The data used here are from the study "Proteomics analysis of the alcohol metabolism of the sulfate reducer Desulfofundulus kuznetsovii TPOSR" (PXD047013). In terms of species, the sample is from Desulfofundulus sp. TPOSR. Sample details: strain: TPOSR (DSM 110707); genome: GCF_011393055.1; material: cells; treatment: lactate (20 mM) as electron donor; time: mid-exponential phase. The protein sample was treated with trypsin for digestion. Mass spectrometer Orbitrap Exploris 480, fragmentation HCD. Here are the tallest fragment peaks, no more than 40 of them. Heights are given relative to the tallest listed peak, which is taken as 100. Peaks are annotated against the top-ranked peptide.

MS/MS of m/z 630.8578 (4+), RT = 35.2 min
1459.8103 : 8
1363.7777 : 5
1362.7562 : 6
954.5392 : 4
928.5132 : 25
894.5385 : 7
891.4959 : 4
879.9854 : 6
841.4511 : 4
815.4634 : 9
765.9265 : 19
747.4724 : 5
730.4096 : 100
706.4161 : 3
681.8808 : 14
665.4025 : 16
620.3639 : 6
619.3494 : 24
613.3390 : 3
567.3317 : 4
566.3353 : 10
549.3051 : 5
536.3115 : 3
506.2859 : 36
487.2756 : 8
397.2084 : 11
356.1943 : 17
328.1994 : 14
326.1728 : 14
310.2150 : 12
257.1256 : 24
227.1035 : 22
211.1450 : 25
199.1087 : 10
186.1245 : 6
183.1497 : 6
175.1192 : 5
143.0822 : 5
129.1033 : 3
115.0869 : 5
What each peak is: 175.12 is y1 +R; 506.29 is y4 +PPH; 747.47 is y6 +KL; 894.54 is y7 +F; 1362.76 is y11; 681.88 is y11 2+; 1459.81 is y12 +P; 730.41 is y12 2+; 487.28 is y12 3+; 765.93 is y13 2+ +A; 815.46 is y14 2+ +V; 879.99 is y15 2+ +E; 928.51 is y16 2+ +P; 619.35 is y16 3+; 143.08 is b2 +AA; 257.13 is b3 +N; 356.19 is b4 +V; 566.34 is b6 +PL; 665.40 is b7 +V; 891.50 is b9 +PE; 549.31 is b6-NH3; 115.09 is a2; 328.20 is a4; 183.15 is internal PL-CO; 199.11 is internal PE-CO; 211.15 is internal PL; 227.10 is internal PE; 310.22 is internal VPL; 326.17 is internal VPE; 397.21 is internal PEVA; 536.31 is internal PLVPE
Interpretation: AANVPLVPEVAPPEEIFKLPPHR
Probability correct: 99%
PTMs: none | Precursor mass error: +4.8 ppm | Explained intensity: 93% | Bond coverage: 14 of 22 | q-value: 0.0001 | Measured neutral mass: 2519.402 Da